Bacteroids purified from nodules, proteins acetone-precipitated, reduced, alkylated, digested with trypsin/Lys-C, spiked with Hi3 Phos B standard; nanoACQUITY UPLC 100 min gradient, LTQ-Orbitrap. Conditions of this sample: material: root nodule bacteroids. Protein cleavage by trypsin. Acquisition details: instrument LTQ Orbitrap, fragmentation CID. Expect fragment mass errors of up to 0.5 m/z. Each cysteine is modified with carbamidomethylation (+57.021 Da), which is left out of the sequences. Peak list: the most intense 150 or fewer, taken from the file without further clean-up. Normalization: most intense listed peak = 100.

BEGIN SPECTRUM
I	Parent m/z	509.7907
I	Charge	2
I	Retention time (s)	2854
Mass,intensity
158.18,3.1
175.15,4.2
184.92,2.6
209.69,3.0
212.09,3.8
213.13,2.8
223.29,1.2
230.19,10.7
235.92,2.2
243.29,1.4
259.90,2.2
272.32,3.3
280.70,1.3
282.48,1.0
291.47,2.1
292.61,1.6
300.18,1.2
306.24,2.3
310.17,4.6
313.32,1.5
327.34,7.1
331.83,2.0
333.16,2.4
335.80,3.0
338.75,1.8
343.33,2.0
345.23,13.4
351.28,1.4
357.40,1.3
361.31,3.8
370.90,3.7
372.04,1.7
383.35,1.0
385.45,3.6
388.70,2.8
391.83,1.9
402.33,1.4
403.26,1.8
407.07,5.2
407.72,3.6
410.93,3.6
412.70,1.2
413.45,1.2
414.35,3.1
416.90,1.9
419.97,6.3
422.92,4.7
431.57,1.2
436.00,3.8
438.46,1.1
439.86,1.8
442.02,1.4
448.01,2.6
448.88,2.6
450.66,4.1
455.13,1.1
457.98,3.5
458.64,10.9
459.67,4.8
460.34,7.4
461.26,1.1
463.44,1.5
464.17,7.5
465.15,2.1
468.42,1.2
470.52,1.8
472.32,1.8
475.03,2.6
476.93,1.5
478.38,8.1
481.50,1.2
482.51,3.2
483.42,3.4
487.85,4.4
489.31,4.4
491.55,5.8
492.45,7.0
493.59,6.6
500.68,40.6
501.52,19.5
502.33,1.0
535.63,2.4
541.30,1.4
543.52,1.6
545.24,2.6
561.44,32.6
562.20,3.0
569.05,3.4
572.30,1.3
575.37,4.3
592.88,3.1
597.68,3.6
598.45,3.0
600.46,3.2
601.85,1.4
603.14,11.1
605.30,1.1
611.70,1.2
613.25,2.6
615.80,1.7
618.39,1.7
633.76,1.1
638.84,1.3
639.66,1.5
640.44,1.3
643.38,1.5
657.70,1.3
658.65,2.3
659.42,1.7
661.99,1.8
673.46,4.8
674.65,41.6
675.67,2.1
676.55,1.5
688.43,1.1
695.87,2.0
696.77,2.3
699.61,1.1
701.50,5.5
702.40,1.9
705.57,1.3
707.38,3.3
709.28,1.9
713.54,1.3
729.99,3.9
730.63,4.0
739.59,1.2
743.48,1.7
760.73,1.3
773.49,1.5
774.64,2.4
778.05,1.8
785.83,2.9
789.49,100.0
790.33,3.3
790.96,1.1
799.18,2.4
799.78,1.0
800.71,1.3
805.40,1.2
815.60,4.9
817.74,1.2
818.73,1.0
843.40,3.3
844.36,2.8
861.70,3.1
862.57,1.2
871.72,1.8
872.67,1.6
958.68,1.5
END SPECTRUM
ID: TKDITVWR - firm, 99%
Modifications: none; Explained intensity: 41%; From protein: 4-hydroxyphenylpyruvate dioxygenase (hppD, A0A8G2J0W3); Position in protein: 54-61; Organism: Rhizobium leguminosarum; Observed mass: 1017.567 Da
Assignments: 789.49 is y6; 674.65 is y5; 500.68 is precursor-H2O^2+; 561.44 is y4; 345.23 is b3; 230.19 is b2; 460.34 is y3; 175.15 is y1; 361.31 is y2; 790.33 is y6 isotope; 158.18 is y1-NH3; 675.67 is y5 isotope; 461.26 is y3 isotope